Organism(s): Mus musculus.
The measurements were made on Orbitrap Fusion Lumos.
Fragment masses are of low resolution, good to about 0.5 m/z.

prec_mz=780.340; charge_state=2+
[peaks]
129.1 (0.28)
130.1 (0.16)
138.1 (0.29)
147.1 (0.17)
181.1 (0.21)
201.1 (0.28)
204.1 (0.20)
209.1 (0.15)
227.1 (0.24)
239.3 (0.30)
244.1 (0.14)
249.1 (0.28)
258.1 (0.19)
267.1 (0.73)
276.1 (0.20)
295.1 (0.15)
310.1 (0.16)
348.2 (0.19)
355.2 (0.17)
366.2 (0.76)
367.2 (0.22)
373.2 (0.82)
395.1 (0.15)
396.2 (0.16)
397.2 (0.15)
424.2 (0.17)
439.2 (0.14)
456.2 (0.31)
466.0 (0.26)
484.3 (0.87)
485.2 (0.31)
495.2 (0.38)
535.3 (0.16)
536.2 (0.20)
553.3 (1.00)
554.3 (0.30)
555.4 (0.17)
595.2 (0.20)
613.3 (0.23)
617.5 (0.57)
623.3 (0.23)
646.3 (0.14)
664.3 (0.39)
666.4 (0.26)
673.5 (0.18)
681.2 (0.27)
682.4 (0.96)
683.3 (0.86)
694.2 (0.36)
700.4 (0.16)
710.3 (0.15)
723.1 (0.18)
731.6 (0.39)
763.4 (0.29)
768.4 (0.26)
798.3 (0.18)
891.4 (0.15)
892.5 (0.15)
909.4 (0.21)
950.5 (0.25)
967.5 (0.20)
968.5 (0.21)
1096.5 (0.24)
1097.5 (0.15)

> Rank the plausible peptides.
VEHEQASQPT[+79.9663]PEK
Conf.: secure

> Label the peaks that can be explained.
{"553.3": "y5-H3PO4", "484.3": "y9-H3PO4++", "373.2": "y3", "366.2": "b3", "617.5": "y11-H3PO4++", "731.6": "prec-H3PO4++", "495.2": "b4", "694.2": "b6", "456.2": "y4-H3PO4", "763.4": "b7-H2O", "129.1": "y1-H2O", "201.1": "a2", "768.4": "y7-H3PO4", "1096.5": "y10-H3PO4", "623.3": "b5", "367.2": "b3 isotope", "909.4": "b8", "967.5": "y9-H3PO4", "536.2": "y4-H2O", "276.1": "y2", "348.2": "b3-H2O", "147.1": "y1", "891.4": "b8-H2O", "1097.5": "y10-H3PO4 isotope"}

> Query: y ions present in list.
y1, y2 and y3.

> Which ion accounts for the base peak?
The m/z 553.3 peak is y5-H3PO4, meaning the last 5 residues (PTPEK), charge 1+ after loss of phosphoric acid.